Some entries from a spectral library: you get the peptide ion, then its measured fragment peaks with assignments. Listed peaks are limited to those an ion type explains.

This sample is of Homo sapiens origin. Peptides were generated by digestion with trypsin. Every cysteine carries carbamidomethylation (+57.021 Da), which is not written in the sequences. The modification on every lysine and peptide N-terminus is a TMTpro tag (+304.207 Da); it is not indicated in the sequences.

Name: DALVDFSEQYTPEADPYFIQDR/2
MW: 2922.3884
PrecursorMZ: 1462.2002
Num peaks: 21
175.12 20 y1
233.13 5 PY-CO internal
261.12 7 PY internal
408.19 5 PYF internal
413.17 3 PEAD internal
418.20 3 y3
420.24 17 b1
463.28 3 a2
491.28 13 b2
576.37 3 a3
604.36 15 b3
703.43 8 b4
818.46 19 b5
921.45 5 y7-NH3
938.47 100 y7
965.52 4 b6
966.53 4 b6 M+1
1309.66 4 b9
1310.65 4 b9 M+1
1350.63 6 y11
1351.63 7 y11 M+1
Confidence in the match: secure, 99%

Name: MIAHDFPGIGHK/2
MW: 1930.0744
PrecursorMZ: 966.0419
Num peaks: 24
305.21 41 whole tag
324.13 12 AHD internal
408.26 22 a1
436.25 69 b1
451.32 40 y1
462.25 12 PGIGH internal
521.34 10 a2
549.34 39 b2
588.38 15 y2
620.38 43 b3
645.40 38 y3
729.44 12 a4
757.44 32 b4
872.46 100 b5
912.56 81 y6
991.53 20 a6
1019.53 31 b6
1059.62 38 y7
1173.60 13 b8
1174.66 13 y8
1258.69 10 a9
1259.70 12 a9 M+1
1286.69 12 b9
1311.71 13 y9
Confidence in the match: secure, 99%

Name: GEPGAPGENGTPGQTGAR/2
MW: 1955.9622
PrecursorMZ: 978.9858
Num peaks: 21
175.12 13 y1
283.14 11 PGQ internal
305.21 9 whole tag
362.23 23 b1
463.28 26 a2
491.28 55 b2
645.35 21 b4
669.33 18 y7-NH3
686.36 45 y7
688.39 24 a5
716.39 37 b5
844.43 16 y9
941.44 10 y10-NH3
958.47 42 y10
1224.56 13 y13-NH3
1241.58 100 y13
1312.62 10 y14
1313.62 14 y14 M+1
1369.64 10 y15
1449.68 17 y16-NH3
1466.69 99 y16
Confidence in the match: secure, 99%

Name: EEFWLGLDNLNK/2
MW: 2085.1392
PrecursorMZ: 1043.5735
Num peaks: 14
305.21 96 whole tag
406.26 17 a1
434.26 52 b1
451.32 96 y1
563.30 76 b2
565.36 28 y2
682.37 30 a3
710.37 100 b3
792.49 25 y4
868.45 31 a4
896.45 48 b4
1066.55 28 b6
1077.62 23 y7
1179.63 18 b7
Confidence in the match: secure, 99%

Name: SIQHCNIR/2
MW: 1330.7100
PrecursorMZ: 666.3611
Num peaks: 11
158.09 45 y1-NH3
175.12 100 y1
288.20 32 y2
305.21 65 whole tag
392.25 81 b1
505.33 44 b2
545.25 29 y4-NH3
633.39 85 b3
682.31 42 y5-NH3
699.34 32 y5
770.45 29 b4
Confidence in the match: secure, 99%